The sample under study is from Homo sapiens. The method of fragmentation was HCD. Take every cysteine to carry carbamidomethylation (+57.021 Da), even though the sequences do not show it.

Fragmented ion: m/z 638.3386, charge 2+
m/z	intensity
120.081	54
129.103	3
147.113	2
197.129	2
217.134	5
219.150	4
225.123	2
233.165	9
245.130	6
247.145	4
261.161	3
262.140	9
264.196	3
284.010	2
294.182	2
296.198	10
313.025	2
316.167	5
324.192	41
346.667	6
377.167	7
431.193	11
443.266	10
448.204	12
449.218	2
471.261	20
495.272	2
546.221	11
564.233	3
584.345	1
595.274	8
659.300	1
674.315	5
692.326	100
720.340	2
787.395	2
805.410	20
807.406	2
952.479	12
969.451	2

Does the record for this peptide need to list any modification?
Yes. Modification entry: cyclisation to pyroglutamate on the N-terminus.

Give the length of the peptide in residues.
It has 11 residues.

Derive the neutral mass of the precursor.
M = (m/z − 1.00728) × 2 = 1274.663 Da.

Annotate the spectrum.
y_1 +K = 147.113; y_2 +D = 262.140; y_3 +D = 377.167; y_4 +A = 448.204; y_5 +F = 595.274; y_6 +P = 692.326; y_6^2 = 346.667; y_7 +L = 805.410; y_8 +F = 952.479; b_2 +[-17.0265]-QL = 225.123; b_3 +V = 324.192; b_4 +F = 471.261; b_5 +L = 584.345; y_1-18 = 129.103; y_6-18 = 674.315; y_7-18 = 787.395; a_2 = 197.129; a_3 = 296.198; a_4 = 443.266; int(PF-28) = 217.134; int(VF-28) = 219.150; int(FL-28) = 233.165; int(PF) = 245.130; int(VF) = 247.145; int(FL) = 261.161; int(PFA) = 316.167; int(PFAD) = 431.193; int(PFADD) = 546.221; immonium F = 120.081

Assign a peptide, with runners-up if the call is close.
[-17.0265]-QLVFLPFADDK
Assignment confidence: 99%
Alternatives: none in contention